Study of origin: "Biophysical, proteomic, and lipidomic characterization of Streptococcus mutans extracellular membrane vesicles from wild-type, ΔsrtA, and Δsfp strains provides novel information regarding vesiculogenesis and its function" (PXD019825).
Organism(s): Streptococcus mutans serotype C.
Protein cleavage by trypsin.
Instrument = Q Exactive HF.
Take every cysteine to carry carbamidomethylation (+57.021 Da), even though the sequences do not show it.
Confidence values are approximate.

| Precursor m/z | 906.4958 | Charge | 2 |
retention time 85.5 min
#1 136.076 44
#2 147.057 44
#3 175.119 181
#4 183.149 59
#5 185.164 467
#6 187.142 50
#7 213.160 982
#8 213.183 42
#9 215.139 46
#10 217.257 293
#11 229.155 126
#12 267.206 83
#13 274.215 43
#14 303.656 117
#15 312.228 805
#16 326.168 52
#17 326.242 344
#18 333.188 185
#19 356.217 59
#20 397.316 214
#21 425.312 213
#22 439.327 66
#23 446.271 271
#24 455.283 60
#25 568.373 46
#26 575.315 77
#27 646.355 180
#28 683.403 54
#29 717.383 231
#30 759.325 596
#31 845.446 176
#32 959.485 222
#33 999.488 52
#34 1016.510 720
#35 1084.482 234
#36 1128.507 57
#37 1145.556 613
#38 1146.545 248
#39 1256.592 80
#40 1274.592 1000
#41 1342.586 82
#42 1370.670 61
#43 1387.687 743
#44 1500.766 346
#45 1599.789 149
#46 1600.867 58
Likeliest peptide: VLVILEEGNQAAELSAR, 0.99
Modified residues: none; Intensity explained: 76%; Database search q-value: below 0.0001; Protein match: Large ribosomal subunit protein uL4 (rplD, A0AAX1K1J5); Organism: Streptococcus mutans; Neutral mass: 1810.977 Da; Residues whose order the peaks leave open: V1-L2, S15-A16
Identified fragments:
- 175.119: y1
- 333.188: y3
- 446.271: y4
- 575.315: y5
- 646.355: y6
- 717.383: y7
- 845.446: y8
- 959.485: y9
- 1016.510: y10
- 1145.556: y11
- 1274.592: y12
- 1387.687: y13
- 1500.766: y14
- 213.160: b2
- 312.228: b3
- 425.312: b4
- 999.488: y10-17
- 1256.592: y12-18
- 185.164: a2
- 397.316: a4
- 326.242: int(LVI)
- 356.217: int(ILE)
- 439.327: int(LVIL)
- 455.283: int(VILE)